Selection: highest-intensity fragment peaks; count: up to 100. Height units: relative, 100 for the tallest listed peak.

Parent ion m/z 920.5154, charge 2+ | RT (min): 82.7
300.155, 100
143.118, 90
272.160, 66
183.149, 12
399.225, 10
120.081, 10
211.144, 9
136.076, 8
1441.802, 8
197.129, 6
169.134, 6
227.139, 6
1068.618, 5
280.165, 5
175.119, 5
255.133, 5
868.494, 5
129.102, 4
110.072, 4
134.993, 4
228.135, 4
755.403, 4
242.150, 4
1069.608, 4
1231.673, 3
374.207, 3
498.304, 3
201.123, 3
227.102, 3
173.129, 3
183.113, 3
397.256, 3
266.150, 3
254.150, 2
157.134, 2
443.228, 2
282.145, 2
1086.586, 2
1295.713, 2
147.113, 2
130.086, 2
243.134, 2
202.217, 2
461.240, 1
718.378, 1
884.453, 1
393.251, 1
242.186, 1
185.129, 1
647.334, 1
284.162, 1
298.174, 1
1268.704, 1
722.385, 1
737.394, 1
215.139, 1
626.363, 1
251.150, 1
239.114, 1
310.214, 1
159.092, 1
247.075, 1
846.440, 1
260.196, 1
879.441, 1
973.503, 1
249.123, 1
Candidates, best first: {"(+57.02)-IEVPLYSLLEQTHLK": "70%", "something else": "30%"}
Identified fragments: 110.072 [imm H], 129.102 [y1-H2O+], 130.086 [y1-NH3+], 136.076 [imm Y], 143.118 [a1+], 147.113 [y1+], 169.134 [internal VP-CO], 173.129 [internal SL-CO], 183.113 [internal SL-H2O], 183.149 [internal PL-CO], 197.129 [internal VP], 201.123 [internal SL], 211.144 [internal PL], 215.139 [internal LE-CO], 239.114 [internal TH], 242.186 [y2-H2O+], 243.134 [internal LE], 251.150 [internal HL], 260.196 [y2+], 272.160 [a2+], 282.145 [b2-H2O+], 300.155 [b2+], 310.214 [internal VPL], 374.207 [internal PLY], 397.256 [y3+], 399.225 [b3+], 461.240 [internal PLYS], 498.304 [y4+], 626.363 [y5+], 737.394 [y6-H2O+], 755.403 [y6+], 868.494 [y7+], 1068.618 [y9+], 1231.673 [y10+], 1441.802 [y12+]

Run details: Taxon: Homo sapiens. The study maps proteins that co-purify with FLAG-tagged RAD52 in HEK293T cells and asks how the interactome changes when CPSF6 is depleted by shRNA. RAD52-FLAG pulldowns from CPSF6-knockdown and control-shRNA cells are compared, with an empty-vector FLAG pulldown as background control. Sample conditions: strain: HEK293T; material: cells; genotype: control shRNA; treatment: RAD52-FLAG bait; extract: anti-FLAG immunoprecipitation. Proteolysis was carried out with trypsin. Fragmentation: HCD; instrument: Q Exactive.